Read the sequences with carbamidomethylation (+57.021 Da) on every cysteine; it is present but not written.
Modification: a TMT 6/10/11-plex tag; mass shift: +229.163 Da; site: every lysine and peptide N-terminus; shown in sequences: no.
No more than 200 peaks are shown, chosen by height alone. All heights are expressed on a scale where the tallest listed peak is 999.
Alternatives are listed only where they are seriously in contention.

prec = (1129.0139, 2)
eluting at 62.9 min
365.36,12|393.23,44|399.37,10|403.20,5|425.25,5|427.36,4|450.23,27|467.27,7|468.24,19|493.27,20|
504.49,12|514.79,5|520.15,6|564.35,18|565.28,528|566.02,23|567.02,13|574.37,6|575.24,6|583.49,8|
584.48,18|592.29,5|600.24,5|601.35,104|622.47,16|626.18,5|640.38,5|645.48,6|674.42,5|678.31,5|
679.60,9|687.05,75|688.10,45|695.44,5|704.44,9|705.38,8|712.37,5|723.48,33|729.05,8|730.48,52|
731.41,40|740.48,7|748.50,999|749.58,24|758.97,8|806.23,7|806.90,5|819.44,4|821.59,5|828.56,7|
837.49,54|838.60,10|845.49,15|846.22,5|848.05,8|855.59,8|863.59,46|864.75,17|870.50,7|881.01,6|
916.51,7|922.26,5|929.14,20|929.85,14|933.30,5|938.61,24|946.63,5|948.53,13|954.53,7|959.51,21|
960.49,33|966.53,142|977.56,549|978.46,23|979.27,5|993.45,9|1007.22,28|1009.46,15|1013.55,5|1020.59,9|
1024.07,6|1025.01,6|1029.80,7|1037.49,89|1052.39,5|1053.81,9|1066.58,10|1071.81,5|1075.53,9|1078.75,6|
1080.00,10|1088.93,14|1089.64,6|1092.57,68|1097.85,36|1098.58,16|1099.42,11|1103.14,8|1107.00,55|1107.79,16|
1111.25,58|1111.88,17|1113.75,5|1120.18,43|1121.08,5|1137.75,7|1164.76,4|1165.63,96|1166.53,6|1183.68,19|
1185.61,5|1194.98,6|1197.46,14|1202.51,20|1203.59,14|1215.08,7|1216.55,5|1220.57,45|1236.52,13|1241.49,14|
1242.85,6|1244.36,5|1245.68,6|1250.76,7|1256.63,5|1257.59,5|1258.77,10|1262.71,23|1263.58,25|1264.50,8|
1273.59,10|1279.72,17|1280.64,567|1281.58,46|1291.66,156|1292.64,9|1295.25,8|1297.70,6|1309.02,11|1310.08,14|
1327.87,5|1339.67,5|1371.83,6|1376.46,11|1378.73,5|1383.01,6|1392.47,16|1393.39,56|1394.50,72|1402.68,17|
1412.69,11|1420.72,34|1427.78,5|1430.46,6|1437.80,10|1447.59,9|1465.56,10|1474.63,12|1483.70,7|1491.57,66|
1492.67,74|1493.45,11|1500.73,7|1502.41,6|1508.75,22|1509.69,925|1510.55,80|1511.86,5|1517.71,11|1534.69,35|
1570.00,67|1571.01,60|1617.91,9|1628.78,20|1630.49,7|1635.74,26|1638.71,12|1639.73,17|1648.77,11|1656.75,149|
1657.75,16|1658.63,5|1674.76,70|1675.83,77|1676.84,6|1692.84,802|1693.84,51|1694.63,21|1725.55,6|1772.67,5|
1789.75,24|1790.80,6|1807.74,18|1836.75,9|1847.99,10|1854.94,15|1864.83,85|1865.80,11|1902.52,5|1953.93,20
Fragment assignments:
ion	m/z
b1	393.23
b2	450.23
b3	565.28
y5	601.35
b5	723.48
y6-H2O	730.48
y6	748.50
y6 isotope	749.58
b6	837.49
b6 isotope	838.60
y7	863.59
y7 isotope	864.75
a7	938.61
y8-H2O	959.51
y8-NH3	960.49
b7	966.53
y8	977.56
y8 isotope	978.46
b8	1037.49
y9	1092.57
p-H2O++	1120.18
b9	1165.63
b9 isotope	1166.53
y10	1220.57
b10-H2O	1262.71
b10-NH3	1263.58
b10-NH3 isotope	1264.50
b10	1280.64
b10 isotope	1281.58
y11	1291.66
y11 isotope	1292.64
y12	1420.72
b12-NH3	1492.67
b12	1509.69
b12 isotope	1510.55
y13	1534.69
a13	1628.78
y14	1635.74
b13	1656.75
b13 isotope	1657.75
y15-H2O	1674.76
y15	1692.84
y15 isotope	1693.84
y16-H2O	1789.75
y17	1864.83
y17 isotope	1865.80
Proposed sequence: YGDGTNEAQDNDFPTVER
Certainty: 99%
Modified residues: only the fixed ones | Formula: C92[13C]4H142N25[15N]O37 | Monoisotopic mass: 2256.0134 Da | Organism: Homo sapiens | Precursor neutral mass: 2256.013 Da

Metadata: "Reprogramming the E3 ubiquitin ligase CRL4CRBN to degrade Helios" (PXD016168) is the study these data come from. Species: Homo sapiens. Experimental condition: run type: fraction series; strain: Jurkat; material: cells; health: T-cell acute lymphoblastic leukemia cell line; time: 4 hours; tmt channels: vehicle (DMSO) x3, ALV1 1 µM, ALV2 1 µM; fraction: 21. Proteolytic enzyme: trypsin. Which instrument and fragmentation? Orbitrap Fusion Lumos and CID. MS2 resolution: low (0.5 m/z tolerance).